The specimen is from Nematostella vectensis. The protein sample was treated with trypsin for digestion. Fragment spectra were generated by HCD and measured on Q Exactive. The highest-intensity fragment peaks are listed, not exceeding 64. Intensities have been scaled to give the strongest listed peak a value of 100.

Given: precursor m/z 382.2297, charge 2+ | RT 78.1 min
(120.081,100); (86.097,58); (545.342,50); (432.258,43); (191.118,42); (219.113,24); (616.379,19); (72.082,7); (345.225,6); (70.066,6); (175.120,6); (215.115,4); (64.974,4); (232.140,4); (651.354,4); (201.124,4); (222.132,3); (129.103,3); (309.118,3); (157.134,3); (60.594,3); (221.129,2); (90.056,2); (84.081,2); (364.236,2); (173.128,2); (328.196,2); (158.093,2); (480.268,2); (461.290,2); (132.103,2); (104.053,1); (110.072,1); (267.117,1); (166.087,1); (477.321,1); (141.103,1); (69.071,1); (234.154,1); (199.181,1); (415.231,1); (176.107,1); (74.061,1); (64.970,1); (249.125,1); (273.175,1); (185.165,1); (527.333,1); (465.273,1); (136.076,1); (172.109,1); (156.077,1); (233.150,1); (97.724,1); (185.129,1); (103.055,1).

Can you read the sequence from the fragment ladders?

Precursor m/z 382.2297, charge 2+, neutral mass 762.445 Da.

y ions read from the C-terminal end; the starting point is water plus a proton (19.018):
y1 175.120: +156.102 = R
y2 232.140: +57.020 = G
y3 345.225: +113.085 = L/I
y4 432.258: +87.033 = S
y5 545.342: +113.084 = L/I
y6 616.379: +71.037 = A
From: last y ion; to: whole peptide (MH+); difference: 147.07 = F

The peptide in the match is FAISLGR, at 762.439 Da by calculation. The mass differences alone cannot distinguish L from I.

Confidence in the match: 99%
Peak annotations:
175.120 → y1
232.140 → y2
345.225 → y3
432.258 → y4
545.342 → y5
273.175 → y5^2+
616.379 → y6
219.113 → b2
158.093 → y1-NH3
215.115 → y2-NH3
328.196 → y3-NH3
415.231 → y4-NH3
527.333 → y5-H2O
191.118 → a2
157.134 → int. AI-CO
173.128 → int. IS-CO
185.129 → int. AI
201.124 → int. IS
86.097 → imm L/I
120.081 → imm F